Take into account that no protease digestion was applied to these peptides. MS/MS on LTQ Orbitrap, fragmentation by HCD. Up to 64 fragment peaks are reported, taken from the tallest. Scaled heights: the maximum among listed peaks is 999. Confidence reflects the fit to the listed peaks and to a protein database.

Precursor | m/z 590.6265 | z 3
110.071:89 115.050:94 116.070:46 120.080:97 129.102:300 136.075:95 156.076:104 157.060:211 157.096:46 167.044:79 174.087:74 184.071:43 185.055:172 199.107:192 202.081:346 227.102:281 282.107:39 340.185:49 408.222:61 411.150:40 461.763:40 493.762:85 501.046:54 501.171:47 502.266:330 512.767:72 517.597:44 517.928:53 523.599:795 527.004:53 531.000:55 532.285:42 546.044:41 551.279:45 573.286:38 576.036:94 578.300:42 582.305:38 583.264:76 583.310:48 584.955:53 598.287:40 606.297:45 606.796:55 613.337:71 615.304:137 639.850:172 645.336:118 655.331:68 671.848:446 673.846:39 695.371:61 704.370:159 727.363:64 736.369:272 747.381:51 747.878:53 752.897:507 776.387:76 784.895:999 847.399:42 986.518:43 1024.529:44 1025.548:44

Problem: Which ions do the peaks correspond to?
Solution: y4 408.222; y8 986.518; y8++ 493.762; y9++ +D 551.279; y10++ +Q 615.304; y11++ +I 671.848; y12++ +E 736.369; y13++ +P 784.895; y13+++ 523.599; b2 +SN 202.081; y8-CH4SO++ 461.763; y10-CH4SO++ 583.310; y10-H2O++ 606.297; y10-NH3++ 606.796; y11-CH4SO++ 639.850; y12-CH4SO++ 704.370; y12-H2O++ 727.363; y13-CH4SO++ 752.897; y13-NH3++ 776.387; b2-H2O 184.071; b2-NH3 185.055; b3-NH3 282.107; b4-NH3 411.150; a2 174.087; int(PEI) 340.185; imm(F) 120.080

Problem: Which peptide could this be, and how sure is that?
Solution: SNPEIQDFM(ox)RKKGFG
Conf.: 99%